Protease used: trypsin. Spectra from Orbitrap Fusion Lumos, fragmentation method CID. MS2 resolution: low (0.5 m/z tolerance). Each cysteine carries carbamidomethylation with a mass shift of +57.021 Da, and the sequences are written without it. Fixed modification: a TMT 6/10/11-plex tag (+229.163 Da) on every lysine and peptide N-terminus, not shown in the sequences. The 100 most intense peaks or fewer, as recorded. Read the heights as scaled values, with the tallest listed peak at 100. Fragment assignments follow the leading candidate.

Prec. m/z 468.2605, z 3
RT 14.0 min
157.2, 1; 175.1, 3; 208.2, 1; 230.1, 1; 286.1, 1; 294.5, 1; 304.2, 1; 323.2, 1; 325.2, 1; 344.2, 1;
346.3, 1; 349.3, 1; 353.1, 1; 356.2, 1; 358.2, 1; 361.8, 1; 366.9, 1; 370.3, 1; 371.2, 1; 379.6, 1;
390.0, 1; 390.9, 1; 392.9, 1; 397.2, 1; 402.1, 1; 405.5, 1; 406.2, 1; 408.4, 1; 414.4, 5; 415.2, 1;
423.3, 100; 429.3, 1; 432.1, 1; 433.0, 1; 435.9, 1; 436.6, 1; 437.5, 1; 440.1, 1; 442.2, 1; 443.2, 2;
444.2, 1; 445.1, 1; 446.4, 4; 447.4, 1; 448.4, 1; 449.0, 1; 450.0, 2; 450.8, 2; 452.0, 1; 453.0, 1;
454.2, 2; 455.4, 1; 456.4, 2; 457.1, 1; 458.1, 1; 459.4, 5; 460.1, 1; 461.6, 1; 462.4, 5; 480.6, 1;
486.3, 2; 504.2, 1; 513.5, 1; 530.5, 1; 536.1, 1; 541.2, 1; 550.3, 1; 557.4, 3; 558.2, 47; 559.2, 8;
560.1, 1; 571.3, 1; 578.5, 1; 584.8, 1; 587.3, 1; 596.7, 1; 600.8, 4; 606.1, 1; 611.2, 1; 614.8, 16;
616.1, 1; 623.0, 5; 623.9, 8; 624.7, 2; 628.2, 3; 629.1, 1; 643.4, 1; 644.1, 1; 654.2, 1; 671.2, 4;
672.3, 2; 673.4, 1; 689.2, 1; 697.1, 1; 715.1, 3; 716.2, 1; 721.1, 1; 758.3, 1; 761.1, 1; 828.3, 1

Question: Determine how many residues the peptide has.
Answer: 10 residues in total.

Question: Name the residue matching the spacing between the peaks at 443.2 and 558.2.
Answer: Gap of 115.0 observed, consistent with residue mass 115.0 for aspartate (D).

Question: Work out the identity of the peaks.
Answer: 175.1 = y1, 423.3 = y7^2+, 443.2 = b2, 558.2 = b3, 671.2 = b4, 486.3 = b7^2+, 614.8 = b9^2+, 628.2 = y5-NH3, 462.4 = p-H2O^3+, 444.2 = b2 13C, 559.2 = b3 13C, 629.1 = y5-NH3 13C, 672.3 = b4 13C

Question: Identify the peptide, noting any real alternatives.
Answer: NVDLSGRQER
ID confidence: 99%
Also possible: none close

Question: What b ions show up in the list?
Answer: b2, b3, b4, b7 and b9.

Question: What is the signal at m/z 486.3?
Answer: The m/z 486.3 peak is b7^2+, meaning the first 7 residues (NVDLSGR), charge 2+.

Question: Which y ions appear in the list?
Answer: y1 and y7.

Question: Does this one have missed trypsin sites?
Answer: The count is 1, after R7.